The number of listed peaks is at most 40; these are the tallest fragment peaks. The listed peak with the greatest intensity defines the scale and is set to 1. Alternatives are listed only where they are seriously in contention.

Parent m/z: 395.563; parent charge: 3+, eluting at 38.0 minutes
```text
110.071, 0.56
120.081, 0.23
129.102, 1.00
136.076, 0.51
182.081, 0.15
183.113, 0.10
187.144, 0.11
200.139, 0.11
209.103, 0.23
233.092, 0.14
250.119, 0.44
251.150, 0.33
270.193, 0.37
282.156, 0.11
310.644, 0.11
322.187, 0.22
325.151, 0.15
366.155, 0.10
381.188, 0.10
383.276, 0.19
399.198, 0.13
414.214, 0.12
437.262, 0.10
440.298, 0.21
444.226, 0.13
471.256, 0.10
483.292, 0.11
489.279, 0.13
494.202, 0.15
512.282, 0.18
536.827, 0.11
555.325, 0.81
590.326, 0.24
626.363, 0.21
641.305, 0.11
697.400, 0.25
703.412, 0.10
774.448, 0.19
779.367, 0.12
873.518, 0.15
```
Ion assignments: b2 = 270.193, b3 = 383.276, b4 = 440.298, y4-NH3 = 471.256, b5 = 555.325, b6 = 626.363, b7 = 697.400
Ranked matches:
1) RLIGDAAKNQV, 0.99
PTMs: none | Monoisotopic mass: 1183.6673 Da | Intensity explained: 24% | Backbone bonds with an ion: 6 of 10 | Neutral mass: 1183.667 Da | Residues the ladder does not order: R1-L2, K8-V11

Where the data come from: The sample was taken from Homo sapiens. The sample: extract: HLA-I bound peptides (immunoprecipitation). Enzyme field: none; sample not digested. The instrument in this experiment was Orbitrap Fusion Lumos; ions were fragmented by HCD.